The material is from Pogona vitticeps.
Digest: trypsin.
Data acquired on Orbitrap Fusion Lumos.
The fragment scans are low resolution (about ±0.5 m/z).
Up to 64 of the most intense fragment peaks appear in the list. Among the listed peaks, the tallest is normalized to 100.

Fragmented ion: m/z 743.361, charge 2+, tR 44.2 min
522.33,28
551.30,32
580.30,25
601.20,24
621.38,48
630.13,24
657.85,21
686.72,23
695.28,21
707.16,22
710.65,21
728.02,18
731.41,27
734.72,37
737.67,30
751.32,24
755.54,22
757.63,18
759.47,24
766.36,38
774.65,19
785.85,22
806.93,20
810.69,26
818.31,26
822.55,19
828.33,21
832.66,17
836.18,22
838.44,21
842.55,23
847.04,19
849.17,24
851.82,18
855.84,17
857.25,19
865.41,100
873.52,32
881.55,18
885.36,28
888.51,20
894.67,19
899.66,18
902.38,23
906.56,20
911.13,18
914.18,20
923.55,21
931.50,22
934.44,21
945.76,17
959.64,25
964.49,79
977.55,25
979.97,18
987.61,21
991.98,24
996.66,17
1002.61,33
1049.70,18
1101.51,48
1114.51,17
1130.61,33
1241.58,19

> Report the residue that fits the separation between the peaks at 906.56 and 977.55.
Here the gap is 70.99, a match for alanine (A) with its residue mass of 71.04.

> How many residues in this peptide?
A total of 14 residues.

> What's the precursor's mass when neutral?
1484.707 Da, where the mass equals 2 times (m/z − 1.00728).

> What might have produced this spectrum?
1. GLDVHVVADAC[Carbamidomethyl]SSR: 99%

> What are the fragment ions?
865.41 y8, 964.49 y9, 621.38 b6, 1101.51 y10, 766.36 y7, 734.72 p-H2O^2+, 551.30 y10^2+, 522.33 b5, 580.30 y5, 977.55 b10, 695.28 y6, 906.56 b9, 888.51 b9-H2O

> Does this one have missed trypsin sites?
Missed sites: 0.

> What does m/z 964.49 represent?
m/z 964.49 is assigned as y9, that is, the last 9 residues (VVADACSSR), charge 1+.

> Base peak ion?
The peak at m/z 865.41 is assigned to y8, which represents the last 8 residues (VADACSSR), charge 1+.